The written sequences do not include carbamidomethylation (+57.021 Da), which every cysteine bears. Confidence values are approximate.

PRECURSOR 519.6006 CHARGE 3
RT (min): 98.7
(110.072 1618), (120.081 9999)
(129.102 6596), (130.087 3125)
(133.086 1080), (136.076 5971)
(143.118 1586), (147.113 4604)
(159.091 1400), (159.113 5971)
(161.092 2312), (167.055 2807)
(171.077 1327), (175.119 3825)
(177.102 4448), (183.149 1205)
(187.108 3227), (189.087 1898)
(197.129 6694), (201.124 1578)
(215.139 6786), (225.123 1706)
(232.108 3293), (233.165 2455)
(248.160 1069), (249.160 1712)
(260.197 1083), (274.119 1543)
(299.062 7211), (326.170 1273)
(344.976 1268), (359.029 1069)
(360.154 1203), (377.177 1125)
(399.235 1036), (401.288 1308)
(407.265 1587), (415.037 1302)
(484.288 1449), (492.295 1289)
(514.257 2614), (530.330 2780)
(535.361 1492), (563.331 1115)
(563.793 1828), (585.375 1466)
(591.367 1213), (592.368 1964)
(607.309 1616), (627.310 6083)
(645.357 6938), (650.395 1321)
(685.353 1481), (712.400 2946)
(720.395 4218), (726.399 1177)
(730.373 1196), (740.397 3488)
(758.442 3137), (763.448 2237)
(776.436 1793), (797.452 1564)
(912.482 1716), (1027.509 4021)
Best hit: ELTSVDDFDKFLK
Assignment confidence: 99%
Formula: C71H109N15O24 | Explained intensity: 31% | Backbone bonds with an ion: 9 of 12 | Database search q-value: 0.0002 | Protein: Xaa-Pro dipeptidase (GEV33_007111, A0A8J6HBC0) | Taxon: Tenebrio molitor | Measured neutral mass: 1555.780 Da | Order not fixed by the main ion series: E1-T3, F8-D9
Annotated peaks:
  120.081 F immonium
  129.102 y1-H2O
  130.087 y1-NH3
  147.113 y1
  215.139 a2
  225.123 b2-H2O
  260.197 y2
  326.170 b3-H2O
  399.235 y6++
  407.265 y3
  514.257 y8++
  535.361 y4
  563.793 y9++
  607.309 y10++
  797.452 y6
  912.482 y7
  1027.509 y8

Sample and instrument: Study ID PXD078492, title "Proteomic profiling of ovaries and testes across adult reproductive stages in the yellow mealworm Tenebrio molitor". Source organism: Tenebrio molitor. Experimental condition: material: ovary; time: 1 days post-eclosion. enzyme=trypsin. Mass spectrometer Q Exactive HF, fragmentation HCD.